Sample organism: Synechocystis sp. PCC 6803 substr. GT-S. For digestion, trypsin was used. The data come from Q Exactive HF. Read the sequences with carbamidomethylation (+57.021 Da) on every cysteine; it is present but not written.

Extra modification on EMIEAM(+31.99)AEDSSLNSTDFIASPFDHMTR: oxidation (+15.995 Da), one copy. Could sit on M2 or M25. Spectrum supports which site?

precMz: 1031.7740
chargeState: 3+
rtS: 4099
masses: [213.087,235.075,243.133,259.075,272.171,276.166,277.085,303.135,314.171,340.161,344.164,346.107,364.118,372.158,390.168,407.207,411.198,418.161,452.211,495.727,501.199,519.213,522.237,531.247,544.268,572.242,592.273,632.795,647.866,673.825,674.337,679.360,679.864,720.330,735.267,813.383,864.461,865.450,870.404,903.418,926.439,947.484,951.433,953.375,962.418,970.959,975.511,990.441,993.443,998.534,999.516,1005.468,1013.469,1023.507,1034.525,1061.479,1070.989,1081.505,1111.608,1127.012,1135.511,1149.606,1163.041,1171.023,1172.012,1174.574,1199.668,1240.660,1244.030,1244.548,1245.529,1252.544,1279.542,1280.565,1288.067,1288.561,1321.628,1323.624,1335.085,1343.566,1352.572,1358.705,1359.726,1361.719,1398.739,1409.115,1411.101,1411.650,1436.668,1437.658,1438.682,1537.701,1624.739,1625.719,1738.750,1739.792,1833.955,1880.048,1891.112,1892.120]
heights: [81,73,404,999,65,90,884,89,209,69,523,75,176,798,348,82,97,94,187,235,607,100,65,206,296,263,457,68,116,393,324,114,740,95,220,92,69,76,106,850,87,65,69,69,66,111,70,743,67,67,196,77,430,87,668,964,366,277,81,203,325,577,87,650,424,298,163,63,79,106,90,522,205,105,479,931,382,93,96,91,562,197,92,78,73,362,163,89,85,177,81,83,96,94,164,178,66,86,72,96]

The site is M2, and the peptide is written EM(+15.99)IEAM(+31.99)AEDSSLNSTDFIASPFDHMTR. b2 at 277.085, y7 at 903.418 and y9 at 1061.479 can be explained by M2 but not by M25.

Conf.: strong
Fragment annotation:
| m/z | ion |
|---|---|
| 276.166 | y2 |
| 407.207 | y3 |
| 544.268 | y4 |
| 903.418 | y7 |
| 452.211 | y7^2+ |
| 990.441 | y8 |
| 495.727 | y8^2+ |
| 1061.479 | y9 |
| 531.247 | y9^2+ |
| 1174.574 | y10 |
| 1321.628 | y11 |
| 1436.668 | y12 |
| 1537.701 | y13 |
| 1624.739 | y14 |
| 926.439 | y16^2+ |
| 1013.469 | y18^2+ |
| 1070.989 | y19^2+ |
| 1135.511 | y20^2+ |
| 1171.023 | y21^2+ |
| 1252.544 | y22^2+ |
| 1288.067 | y23^2+ |
| 1352.572 | y24^2+ |
| 1409.115 | y25^2+ |
| 277.085 | b2 |
| 390.168 | b3 |
| 519.213 | b4 |
| 953.375 | b8 |
| 522.237 | y9-H2O^2+ |
| 1127.012 | y20-NH3^2+ |
| 1244.030 | y22-NH3^2+ |
| 1279.542 | y23-NH3^2+ |
| 1343.566 | y24-H2O^2+ |
| 213.087 | b2-CH4SO |
| 259.075 | b2-H2O |
| 372.158 | b3-H2O |
| 501.199 | b4-H2O |
| 572.242 | b5-H2O |
| 735.267 | b6-H2O |
| 235.075 | int(AM(+31.99)) |
| 243.133 | int(IE) |
| 314.171 | int(IEA) |
| 346.107 | int(EAM(+31.99)-H2O) |
| 364.118 | int(EAM(+31.99)) |
| 1288.561 | y23^2+ 13C |